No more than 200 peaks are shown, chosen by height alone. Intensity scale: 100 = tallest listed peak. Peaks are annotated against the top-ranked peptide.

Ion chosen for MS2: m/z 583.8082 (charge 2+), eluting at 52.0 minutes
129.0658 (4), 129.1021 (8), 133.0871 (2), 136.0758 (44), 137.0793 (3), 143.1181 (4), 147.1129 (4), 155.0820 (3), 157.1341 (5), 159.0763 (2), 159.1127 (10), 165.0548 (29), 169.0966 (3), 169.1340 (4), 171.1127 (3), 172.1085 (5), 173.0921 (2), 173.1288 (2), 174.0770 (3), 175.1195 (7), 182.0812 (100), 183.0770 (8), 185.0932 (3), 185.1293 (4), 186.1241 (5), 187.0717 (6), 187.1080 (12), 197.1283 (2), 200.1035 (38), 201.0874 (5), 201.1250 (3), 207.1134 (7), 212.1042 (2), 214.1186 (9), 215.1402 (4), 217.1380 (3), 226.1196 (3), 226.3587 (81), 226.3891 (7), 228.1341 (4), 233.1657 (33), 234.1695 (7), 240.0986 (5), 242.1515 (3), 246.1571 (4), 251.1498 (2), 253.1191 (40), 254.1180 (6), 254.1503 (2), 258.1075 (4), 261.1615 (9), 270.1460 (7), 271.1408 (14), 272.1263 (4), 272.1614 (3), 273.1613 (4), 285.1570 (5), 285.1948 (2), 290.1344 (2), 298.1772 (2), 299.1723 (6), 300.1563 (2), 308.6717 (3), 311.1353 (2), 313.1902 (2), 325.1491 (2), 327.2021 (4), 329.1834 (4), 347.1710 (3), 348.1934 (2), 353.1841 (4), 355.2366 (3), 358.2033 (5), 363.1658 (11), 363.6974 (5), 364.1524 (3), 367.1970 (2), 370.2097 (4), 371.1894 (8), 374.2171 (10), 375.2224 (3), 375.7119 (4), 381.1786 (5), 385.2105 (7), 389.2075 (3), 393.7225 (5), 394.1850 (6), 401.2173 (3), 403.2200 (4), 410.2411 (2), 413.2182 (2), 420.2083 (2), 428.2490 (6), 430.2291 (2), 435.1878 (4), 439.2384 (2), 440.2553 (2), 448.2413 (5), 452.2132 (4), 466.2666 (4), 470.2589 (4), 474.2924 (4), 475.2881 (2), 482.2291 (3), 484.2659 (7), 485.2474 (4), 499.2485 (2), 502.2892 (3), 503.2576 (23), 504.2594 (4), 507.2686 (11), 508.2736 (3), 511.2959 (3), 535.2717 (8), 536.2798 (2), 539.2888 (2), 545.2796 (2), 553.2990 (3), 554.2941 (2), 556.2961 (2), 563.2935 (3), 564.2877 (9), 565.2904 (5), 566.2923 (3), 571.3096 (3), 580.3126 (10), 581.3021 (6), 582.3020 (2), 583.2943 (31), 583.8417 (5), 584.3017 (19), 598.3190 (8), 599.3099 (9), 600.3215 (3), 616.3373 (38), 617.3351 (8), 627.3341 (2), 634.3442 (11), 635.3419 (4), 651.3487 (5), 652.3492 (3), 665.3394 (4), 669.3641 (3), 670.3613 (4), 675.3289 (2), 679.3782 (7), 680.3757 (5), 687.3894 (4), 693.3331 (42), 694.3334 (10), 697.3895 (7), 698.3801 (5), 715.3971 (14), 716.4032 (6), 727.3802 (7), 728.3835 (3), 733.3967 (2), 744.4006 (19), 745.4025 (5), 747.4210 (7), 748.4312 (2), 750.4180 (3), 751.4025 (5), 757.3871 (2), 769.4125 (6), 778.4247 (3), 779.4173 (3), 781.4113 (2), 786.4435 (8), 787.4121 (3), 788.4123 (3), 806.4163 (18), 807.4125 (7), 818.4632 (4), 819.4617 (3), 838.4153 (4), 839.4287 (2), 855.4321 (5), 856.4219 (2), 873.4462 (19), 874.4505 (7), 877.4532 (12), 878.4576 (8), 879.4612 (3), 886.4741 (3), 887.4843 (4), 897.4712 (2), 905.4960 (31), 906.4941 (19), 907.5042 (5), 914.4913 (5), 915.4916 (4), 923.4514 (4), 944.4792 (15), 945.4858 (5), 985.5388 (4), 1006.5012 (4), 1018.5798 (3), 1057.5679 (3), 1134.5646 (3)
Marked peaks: 182.0812: y1 +Y | 253.1191: y2 +A | 381.1786: y3 +Q | 452.2132: y4 +A | 665.3394: y6 +NV | 778.4247: y7 +L | 187.1080: b2 +VS | 389.2075: b4 +TT | 502.2892: b5 +L | 616.3373: b6 +N | 715.3971: b7 +V | 786.4435: b8 +A | 914.4913: b9 +Q | 985.5388: b10 +A | 363.1658: y3-H2O | 364.1524: y3-NH3 | 435.1878: y4-NH3 | 169.0966: b2-H2O | 270.1460: b3-H2O | 371.1894: b4-H2O | 598.3190: b6-H2O | 599.3099: b6-NH3 | 697.3895: b7-H2O | 698.3801: b7-NH3 | 769.4125: b8-NH3 | 897.4712: b9-NH3 | 159.1127: a2 | 474.2924: a5 | 271.1408: internal-AQA | 272.1263: internal-STT-H2O | 285.1570: internal-NVA | 290.1344: internal-STT | 299.1723: internal-VAQ | 327.2021: internal-LNV | 329.1834: internal-TLN | 370.2097: internal-VAQA | 403.2200: internal-STTL | 413.2182: internal-NVAQ | 428.2490: internal-TLNV | 430.2291: internal-TTLN | 136.0758: immonium Y | 137.0793: immonium Y M+1 | 617.3351: b6 M+1 | 716.4032: b7 M+1 | 915.4916: b9 M+1
Proposed sequence: VSTTLNVAQAY
Confidence: secure, 99%
Mods: none
Calculated monoisotopic mass: 1165.5979 Da
Error: +3.4 ppm
Share of listed intensity explained: 31%
Protein: Unconventional myosin-Ib (MYO1B, O43795)
Organism: Homo sapiens
Specificity: one end was not made by the enzyme

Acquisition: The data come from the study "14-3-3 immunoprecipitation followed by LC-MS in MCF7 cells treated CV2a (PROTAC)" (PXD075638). Sample source (organism): Homo sapiens. Recorded for this sample: strain: MCF7; material: cells; extract: pan-14-3-3 immunoprecipitation. Protease used: trypsin. Instrument and fragmentation method: Orbitrap Exploris 480, HCD.